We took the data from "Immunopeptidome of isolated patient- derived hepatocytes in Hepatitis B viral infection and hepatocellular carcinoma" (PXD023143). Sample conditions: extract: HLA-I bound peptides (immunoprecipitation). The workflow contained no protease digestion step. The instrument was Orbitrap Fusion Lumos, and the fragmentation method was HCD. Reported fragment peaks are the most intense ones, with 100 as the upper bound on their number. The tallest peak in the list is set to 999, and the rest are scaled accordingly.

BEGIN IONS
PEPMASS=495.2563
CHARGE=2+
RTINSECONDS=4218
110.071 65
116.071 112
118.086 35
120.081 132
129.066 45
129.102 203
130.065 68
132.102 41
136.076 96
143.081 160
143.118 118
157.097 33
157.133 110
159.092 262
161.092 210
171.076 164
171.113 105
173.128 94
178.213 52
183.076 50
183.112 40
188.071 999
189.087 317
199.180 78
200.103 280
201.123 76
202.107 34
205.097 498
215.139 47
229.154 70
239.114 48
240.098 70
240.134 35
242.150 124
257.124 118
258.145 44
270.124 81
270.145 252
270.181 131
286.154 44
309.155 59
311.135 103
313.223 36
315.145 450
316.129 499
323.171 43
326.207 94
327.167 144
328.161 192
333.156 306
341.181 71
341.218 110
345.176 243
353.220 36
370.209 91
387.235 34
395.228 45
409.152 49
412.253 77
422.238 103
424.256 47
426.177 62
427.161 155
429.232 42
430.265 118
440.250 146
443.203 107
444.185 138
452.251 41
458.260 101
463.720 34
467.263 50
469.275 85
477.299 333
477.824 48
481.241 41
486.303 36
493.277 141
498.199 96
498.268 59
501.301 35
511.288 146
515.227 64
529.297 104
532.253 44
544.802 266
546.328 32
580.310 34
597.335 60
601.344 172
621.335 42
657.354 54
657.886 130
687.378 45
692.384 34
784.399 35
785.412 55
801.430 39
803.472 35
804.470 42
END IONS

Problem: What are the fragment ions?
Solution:
Imm-W: 159.092
a2: 161.092
b2-H2O: 171.076
b2: 189.087
y1: 205.097
int. TVG-H2O: 240.134
int. GLA: 242.150
int. TVG: 258.145
b3-H2O: 270.145
int. VGL: 270.181
y2-H2O: 315.145
y2-NH3: 316.129
b4-H2O: 327.167
int. AQQ: 328.161
y2: 333.156
int. VGLA: 341.218
b4: 345.176
int. GLAQ: 370.209
a5: 430.265
b5-H2O: 440.250
y3-H2O: 443.203
y3-NH3: 444.185
b5: 458.260
a6: 501.301
b6-H2O: 511.288
y4-NH3: 515.227
b6: 529.297
y4: 532.253
b7: 657.354
y7-NH3: 784.399
b8: 785.412
y7: 801.430

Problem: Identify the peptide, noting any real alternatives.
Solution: STVGLAQQW (0.99)

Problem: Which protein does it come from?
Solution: Spectrin alpha chain, non-erythrocytic 1 (SPTAN1, Q13813), residues 2286 to 2294.

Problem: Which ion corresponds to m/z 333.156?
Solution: You are looking at y2 at m/z 333.156, which corresponds to the last 2 residues (QW), charge 1+.

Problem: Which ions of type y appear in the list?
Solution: y1, y2, y4 and y7.